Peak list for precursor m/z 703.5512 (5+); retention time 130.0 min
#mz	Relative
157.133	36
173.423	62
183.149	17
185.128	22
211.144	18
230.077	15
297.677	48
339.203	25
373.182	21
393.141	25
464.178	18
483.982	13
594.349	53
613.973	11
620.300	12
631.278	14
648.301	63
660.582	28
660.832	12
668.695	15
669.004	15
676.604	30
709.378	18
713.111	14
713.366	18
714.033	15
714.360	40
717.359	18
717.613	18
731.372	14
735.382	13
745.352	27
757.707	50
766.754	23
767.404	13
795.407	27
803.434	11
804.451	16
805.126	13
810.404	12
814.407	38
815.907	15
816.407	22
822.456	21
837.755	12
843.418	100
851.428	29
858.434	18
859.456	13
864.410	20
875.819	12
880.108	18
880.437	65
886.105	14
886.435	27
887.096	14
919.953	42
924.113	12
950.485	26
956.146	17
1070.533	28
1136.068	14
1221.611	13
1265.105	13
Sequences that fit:
#1 ALNDYAPIQSGIMSTIHAYTGDQMILDGPHRK [0.90]
Calculated mass: 3512.7181 Da | Intensity explained: 60% | Bond coverage: 15 of 31 | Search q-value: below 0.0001 | Measured neutral mass: 3512.720 Da | Stretches of unproven order: A1-L2, N3-A6, S14-I16, Y19-I25, G28-K32
Peaks accounted for: y23+++ 843.418, b6+ 648.301, y5+ 594.349, y20+++ 757.707, y5++ 297.677, y16++ 919.953, y22+++ 814.407, a2+ 157.133, y15++ 851.428, y19++ 1070.533, b7+ 745.352, y21+++ 795.407, y24+++ iso1 886.435, internal NDY 393.141, internal PIQ 339.203, b2+ 185.128, y14++ iso1 816.407, y7+ 822.456, y6+ 709.378, b8+ 858.434, a7+ 717.359, internal PI 211.144, internal NDYA 464.178, internal PI-CO 183.149, y26+++ 956.146, y7-H2O+ 804.451, internal ND 230.077, y19+++ 714.033, y14++ 815.907, b6-NH3+ 631.278, y24+++ 886.105, y20++ 1136.068, a6+ 620.300

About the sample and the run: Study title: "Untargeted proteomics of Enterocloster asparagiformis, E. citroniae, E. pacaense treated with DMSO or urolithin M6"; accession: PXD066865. Recorded for this sample: material: cell lysate; treatment: vehicle (DMSO); time: 4 h. Digest: trypsin. Note that the instrument was Orbitrap Fusion.